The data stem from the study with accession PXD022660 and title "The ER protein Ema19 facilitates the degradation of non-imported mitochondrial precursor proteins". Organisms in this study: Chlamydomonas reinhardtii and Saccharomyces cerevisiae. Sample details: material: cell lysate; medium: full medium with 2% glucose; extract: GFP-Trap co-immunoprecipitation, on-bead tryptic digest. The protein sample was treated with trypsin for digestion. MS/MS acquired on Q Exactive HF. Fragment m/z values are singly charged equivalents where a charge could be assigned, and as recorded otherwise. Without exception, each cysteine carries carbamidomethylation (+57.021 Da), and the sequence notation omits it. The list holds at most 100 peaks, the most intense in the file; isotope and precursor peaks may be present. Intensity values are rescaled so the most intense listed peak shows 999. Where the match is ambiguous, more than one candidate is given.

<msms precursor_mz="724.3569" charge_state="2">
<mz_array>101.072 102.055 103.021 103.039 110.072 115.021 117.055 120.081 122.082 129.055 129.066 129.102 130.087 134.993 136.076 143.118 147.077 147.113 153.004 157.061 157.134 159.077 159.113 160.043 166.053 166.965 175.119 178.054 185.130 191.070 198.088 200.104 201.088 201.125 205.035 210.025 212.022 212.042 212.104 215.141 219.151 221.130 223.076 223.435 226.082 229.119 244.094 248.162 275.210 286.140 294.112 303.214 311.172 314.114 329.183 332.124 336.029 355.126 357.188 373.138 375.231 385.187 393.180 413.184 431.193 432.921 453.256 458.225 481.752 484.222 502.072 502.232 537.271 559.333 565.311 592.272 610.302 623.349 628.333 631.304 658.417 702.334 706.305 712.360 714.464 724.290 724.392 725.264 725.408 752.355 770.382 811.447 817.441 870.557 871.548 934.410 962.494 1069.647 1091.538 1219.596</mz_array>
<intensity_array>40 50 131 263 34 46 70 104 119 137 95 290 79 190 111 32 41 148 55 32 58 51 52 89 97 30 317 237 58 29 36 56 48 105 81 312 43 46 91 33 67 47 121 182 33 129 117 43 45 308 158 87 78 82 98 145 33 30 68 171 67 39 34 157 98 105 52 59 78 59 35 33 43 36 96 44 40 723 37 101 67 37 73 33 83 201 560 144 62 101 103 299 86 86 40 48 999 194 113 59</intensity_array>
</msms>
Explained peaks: 147.113: y1 | 275.210: y2 | 752.355: y6 | 962.494: y8 | 481.752: y8(2+) | 1091.538: y9 | 1219.596: y11 | 610.302: y11(2+) | 229.119: b2 | 286.140: b3 | 129.102: y1-H2O | 130.087: y1-NH3 | 537.271: y9-H2O(2+) | 201.125: a2 | 244.094: int. DGA | 373.138: int. DGAE | 102.055: imm. E
Proposed sequence: LDGAEPLECTSKK, probability 0.99
Modified residues: only the fixed ones
Formula: C60H102N16O23S
Calculated monoisotopic mass: 1446.7024 Da
Error: -2.2 ppm
Bond coverage: 7 of 12
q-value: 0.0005
Source protein: Pentafunctional AROM polypeptide (ARO1, P08566)
Position in protein: 873-885
Protein's organism: Saccharomyces cerevisiae
Precursor neutral mass: 1446.699 Da
Residues whose order the peaks leave open: L1-D2, P6-L7, E8-S11